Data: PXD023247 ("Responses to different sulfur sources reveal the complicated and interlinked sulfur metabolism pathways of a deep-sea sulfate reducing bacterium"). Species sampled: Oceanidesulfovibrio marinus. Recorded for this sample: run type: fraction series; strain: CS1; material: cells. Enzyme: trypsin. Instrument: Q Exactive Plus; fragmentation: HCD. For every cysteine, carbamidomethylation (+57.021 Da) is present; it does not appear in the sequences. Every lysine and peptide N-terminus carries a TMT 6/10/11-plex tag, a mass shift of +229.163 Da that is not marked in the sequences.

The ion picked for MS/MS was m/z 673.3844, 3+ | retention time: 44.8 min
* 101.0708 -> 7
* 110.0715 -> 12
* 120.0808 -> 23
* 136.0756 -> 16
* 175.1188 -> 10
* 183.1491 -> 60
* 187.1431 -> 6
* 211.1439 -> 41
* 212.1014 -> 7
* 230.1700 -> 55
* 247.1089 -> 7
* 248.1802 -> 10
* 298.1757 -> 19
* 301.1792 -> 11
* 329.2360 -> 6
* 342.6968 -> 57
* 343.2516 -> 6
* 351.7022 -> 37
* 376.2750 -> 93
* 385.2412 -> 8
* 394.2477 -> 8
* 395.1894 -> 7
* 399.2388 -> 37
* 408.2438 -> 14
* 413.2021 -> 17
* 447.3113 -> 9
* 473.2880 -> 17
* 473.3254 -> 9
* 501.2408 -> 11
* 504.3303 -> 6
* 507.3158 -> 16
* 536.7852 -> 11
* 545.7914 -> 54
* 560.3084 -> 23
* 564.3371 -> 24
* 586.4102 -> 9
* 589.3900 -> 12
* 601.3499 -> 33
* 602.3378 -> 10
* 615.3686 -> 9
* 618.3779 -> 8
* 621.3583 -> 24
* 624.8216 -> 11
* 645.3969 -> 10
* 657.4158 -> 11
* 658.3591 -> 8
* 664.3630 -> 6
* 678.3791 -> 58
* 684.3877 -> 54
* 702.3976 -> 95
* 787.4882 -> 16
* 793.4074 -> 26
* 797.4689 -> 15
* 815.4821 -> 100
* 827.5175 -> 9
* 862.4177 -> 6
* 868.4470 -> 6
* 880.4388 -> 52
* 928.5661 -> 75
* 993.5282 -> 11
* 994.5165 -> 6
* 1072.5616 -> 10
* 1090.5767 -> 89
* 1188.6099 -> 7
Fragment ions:
mz,ion
815.4821,b6
702.3976,b5
376.2750,y1
1090.5767,y9
928.5661,b7
183.1491,internal-IP-CO
678.3791,y5
230.1700,whole tag
684.3877,b5-H2O
545.7914,y9(2+)
880.4388,y7
211.1439,internal-IP
601.3499,b4
793.4074,y6
564.3371,y3
621.3583,y4
298.1757,internal-PLS
473.2880,b3
413.2021,internal-PLSD
507.3158,y2
787.4882,a6
797.4689,b6-H2O
993.5282,y8
536.7852,y9-H2O(2+)
602.3378,y10(2+)
1072.5616,y9-H2O
101.0708,imm. Q
Peptide candidates:
1) GSVQTIIPLSDGGGMK (0.99)
Modified residues: only the fixed ones | Monoisotopic mass: 2017.1284 Da | Mass error: +1.5 ppm | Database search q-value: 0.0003